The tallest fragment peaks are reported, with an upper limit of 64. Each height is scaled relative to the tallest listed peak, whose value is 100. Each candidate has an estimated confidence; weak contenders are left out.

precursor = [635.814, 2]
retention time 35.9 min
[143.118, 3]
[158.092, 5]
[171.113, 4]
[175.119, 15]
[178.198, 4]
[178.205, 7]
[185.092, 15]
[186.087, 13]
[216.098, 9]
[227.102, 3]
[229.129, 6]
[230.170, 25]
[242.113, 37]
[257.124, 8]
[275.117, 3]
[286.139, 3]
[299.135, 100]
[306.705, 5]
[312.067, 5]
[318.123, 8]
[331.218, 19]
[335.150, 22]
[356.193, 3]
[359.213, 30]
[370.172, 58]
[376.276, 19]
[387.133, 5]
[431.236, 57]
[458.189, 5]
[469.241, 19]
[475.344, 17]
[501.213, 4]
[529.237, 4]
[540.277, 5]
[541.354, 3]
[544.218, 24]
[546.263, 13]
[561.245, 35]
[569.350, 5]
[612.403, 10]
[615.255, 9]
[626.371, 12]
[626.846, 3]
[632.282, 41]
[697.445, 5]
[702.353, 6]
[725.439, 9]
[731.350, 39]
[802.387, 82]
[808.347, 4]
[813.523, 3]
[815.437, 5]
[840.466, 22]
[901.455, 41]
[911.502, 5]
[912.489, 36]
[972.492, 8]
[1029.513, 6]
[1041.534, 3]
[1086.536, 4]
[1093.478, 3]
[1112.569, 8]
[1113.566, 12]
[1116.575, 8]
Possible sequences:
1. [Acetyl]-AAGGAVAVAPEC[Carbamidomethyl]R (confident)
PTMs: acetylation on the N-terminus and carbamidomethylation on C12 | Explained intensity: 60% | Bonds covered: 10 of 12 | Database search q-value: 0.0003 | Source protein: Muskelin (Mkln1, O89050)
Identified fragments:
[143.118, 3] "AV-28 internal"
[158.092, 5] "y1-17"
[171.113, 4] "AV internal"
[175.119, 15] "y1"
[178.198, 4] "n/a"
[178.205, 7] "n/a"
[185.092, 15] "b2"
[186.087, 13] "AGG internal"
[216.098, 9] "n/a"
[227.102, 3] "PE internal"
[229.129, 6] "n/a"
[230.170, 25] "n/a"
[242.113, 37] "b3"
[257.124, 8] "AGGA internal"
[275.117, 3] "n/a"
[286.139, 3] "n/a"
[299.135, 100] "b4"
[306.705, 5] "n/a"
[312.067, 5] "n/a"
[318.123, 8] "y2-17"
[331.218, 19] "n/a"
[335.150, 22] "y2"
[356.193, 3] "n/a"
[359.213, 30] "n/a"
[370.172, 58] "b5"
[376.276, 19] "n/a"
[387.133, 5] "PEC[Carbamidomethyl] internal"
[431.236, 57] "n/a"
[458.189, 5] "n/a"
[469.241, 19] "b6"
[475.344, 17] "n/a"
[501.213, 4] "n/a"
[529.237, 4] "n/a"
[540.277, 5] "b7"
[541.354, 3] "n/a"
[544.218, 24] "y4-17"
[546.263, 13] "n/a"
[561.245, 35] "y4"
[569.350, 5] "n/a"
[612.403, 10] "n/a"
[615.255, 9] "y5-17"
[626.371, 12] "n/a"
[626.846, 3] "n/a"
[632.282, 41] "y5"
[697.445, 5] "n/a"
[702.353, 6] "n/a"
[725.439, 9] "n/a"
[731.350, 39] "y6"
[802.387, 82] "y7"
[808.347, 4] "n/a"
[813.523, 3] "n/a"
[815.437, 5] "n/a"
[840.466, 22] "n/a"
[901.455, 41] "y8"
[911.502, 5] "n/a"
[912.489, 36] "n/a"
[972.492, 8] "y9"
[1029.513, 6] "y10"
[1041.534, 3] "n/a"
[1086.536, 4] "y11"
[1093.478, 3] "n/a"
[1112.569, 8] "n/a"
[1113.566, 12] "n/a"
[1116.575, 8] "n/a"

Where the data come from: The sample material stems from Mus musculus. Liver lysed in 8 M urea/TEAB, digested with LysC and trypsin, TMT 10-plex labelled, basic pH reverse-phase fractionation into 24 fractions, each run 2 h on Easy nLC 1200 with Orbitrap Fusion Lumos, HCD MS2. Proteolytic enzyme: trypsin. The instrument was Orbitrap Fusion Lumos, and the fragmentation method was HCD.